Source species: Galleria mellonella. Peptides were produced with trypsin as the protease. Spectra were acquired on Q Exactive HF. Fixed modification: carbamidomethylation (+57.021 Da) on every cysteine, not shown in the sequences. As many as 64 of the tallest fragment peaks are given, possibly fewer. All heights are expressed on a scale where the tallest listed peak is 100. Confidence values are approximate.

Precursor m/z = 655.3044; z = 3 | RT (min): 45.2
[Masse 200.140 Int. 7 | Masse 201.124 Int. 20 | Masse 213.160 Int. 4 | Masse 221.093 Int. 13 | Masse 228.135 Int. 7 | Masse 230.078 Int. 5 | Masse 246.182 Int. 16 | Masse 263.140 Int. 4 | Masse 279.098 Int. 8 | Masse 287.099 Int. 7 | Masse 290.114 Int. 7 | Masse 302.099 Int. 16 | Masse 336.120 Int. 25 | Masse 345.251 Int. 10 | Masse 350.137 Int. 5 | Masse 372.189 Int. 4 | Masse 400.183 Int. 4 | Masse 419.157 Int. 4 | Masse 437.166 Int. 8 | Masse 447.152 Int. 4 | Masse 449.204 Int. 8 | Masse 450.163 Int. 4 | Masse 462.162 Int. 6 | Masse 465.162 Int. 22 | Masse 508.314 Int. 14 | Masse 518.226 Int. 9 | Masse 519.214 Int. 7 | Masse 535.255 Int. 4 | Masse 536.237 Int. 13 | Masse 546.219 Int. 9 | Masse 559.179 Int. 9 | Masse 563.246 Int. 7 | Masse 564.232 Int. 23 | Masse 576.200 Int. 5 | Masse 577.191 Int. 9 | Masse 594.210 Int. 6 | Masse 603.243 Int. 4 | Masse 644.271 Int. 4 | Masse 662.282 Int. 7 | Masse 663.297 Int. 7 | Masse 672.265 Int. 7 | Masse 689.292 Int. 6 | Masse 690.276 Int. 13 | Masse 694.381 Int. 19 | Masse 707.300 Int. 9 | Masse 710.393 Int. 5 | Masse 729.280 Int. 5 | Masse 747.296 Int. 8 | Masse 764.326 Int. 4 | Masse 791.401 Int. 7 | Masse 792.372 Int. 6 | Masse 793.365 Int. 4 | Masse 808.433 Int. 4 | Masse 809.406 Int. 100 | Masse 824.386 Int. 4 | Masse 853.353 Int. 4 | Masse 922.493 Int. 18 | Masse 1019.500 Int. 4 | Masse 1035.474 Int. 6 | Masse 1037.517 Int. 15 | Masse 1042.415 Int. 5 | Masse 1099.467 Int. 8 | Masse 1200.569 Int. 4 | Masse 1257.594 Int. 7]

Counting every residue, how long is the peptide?
18 residues long.

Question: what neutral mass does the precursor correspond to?
The m/z less the proton mass (1.00728), all multiplied by 3, is 1962.891 Da.

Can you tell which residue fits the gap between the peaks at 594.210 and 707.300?
Difference 113.090, in line with leucine or isoleucine (L/I) (residue mass 113.084).

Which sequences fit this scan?
GSYGDNIGYDIN(deam)GEYVVK, probability 0.99

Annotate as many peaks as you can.
809.41 -> y7+; 336.12 -> int(YGD); 465.16 -> int(N(deam)GEY); 694.38 -> y6+; 922.49 -> y8+; 246.18 -> y2+; 302.10 -> int(N(deam)GE); 1037.52 -> y9+; 508.31 -> y4+; 690.28 -> b7-NH3+; 221.09 -> int(YG); 345.25 -> y3+; 577.19 -> b6-NH3+; 707.30 -> b7+; 449.20 -> int(IGYD); 747.30 -> b8-NH3+; 279.10 -> int(YD); 791.40 -> y7-H2O+; 287.10 -> int(GDN); 228.14 -> int(NI); 1257.59 -> y11+; 200.14 -> int(NI-CO); 290.11 -> b3-H2O+; 792.37 -> y7-NH3+; 462.16 -> b5-H2O+; 594.21 -> b6+; 689.29 -> b7-H2O+; 576.20 -> b6-H2O+; 1042.42 -> b10+; 350.14 -> int(GEY); 230.08 -> int(DN); 1019.50 -> y9-H2O+; 1200.57 -> y10+; 450.16 -> int(YGDN); 400.18 -> int(GDNI); 263.14 -> int(YV); 764.33 -> b8+

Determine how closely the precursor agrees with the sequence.
Error +3.4 ppm vs. calculated m/z 655.3022.

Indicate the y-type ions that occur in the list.
y2, y3, y4, y6, y7, y8, y9, y10 and y11.

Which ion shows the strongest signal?
What appears at m/z 809.406 is y7+, namely the last 7 residues (NGEYVVK), charge 1+.

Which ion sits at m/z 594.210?
m/z 594.210 = b6+; the first 6 residues (GSYGDN), charge 1+.